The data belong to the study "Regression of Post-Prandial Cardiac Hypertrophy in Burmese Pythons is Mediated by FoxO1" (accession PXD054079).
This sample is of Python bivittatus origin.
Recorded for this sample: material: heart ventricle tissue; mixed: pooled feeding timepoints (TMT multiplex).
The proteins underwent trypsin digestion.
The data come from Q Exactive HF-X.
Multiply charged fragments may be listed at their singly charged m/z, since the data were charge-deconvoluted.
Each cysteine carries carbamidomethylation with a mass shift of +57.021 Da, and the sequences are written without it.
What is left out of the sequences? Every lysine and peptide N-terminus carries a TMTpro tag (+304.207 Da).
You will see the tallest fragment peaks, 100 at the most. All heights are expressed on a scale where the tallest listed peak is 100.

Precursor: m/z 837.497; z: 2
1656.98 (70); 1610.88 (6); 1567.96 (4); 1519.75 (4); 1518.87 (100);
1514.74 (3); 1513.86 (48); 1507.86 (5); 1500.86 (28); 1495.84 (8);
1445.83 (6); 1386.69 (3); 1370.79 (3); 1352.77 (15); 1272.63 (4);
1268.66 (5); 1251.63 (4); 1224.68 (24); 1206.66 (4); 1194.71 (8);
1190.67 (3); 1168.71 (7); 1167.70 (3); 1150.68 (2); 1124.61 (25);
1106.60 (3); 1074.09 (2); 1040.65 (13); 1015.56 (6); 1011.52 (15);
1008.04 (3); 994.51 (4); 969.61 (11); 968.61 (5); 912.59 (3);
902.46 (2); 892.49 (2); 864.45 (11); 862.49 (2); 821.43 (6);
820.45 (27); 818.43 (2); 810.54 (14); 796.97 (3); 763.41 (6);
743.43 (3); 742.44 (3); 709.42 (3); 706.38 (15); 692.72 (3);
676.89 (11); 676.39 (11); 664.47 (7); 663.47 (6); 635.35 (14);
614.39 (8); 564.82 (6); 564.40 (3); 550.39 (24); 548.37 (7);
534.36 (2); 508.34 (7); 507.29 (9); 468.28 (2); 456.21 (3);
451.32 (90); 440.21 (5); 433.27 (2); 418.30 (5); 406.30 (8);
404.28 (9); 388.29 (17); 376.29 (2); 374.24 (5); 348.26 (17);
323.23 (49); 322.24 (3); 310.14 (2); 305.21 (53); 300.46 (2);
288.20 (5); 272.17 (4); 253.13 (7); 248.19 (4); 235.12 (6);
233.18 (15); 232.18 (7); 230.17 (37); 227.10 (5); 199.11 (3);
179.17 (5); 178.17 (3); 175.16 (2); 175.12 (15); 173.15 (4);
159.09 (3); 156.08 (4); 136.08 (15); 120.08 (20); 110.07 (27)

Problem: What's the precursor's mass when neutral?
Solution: (m/z − 1.00728) × 2 = 1672.979 Da.

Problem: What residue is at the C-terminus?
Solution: K, lysine.

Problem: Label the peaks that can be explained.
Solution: y1+ at 451.32 | y2+ at 550.39 | y3+ at 663.47 | y4+ at 810.54 | y6+ at 968.61 | y8+ at 1167.70 | b1+ at 507.29 | b2+ at 635.35 | b3+ at 706.38 | b4+ at 763.41 | b5+ at 864.45 | b6+ at 1011.52 | b7+ at 1124.61 | y8-NH3+ at 1150.68 | b7-H2O+ at 1106.60 | immonium F at 120.08 | immonium W at 159.09 | tag ion at 305.21

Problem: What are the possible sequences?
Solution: W[+15.9949]QAGTFLVK
Conf.: 0.90

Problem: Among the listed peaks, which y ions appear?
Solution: y1, y2, y3, y4, y6 and y8.

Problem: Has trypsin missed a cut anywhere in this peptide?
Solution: Missed sites: 0.

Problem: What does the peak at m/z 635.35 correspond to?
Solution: At m/z 635.35: b2+, corresponding to the first 2 residues (WQ), charge 1+.

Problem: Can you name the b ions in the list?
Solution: b1, b2, b3, b4, b5, b6 and b7.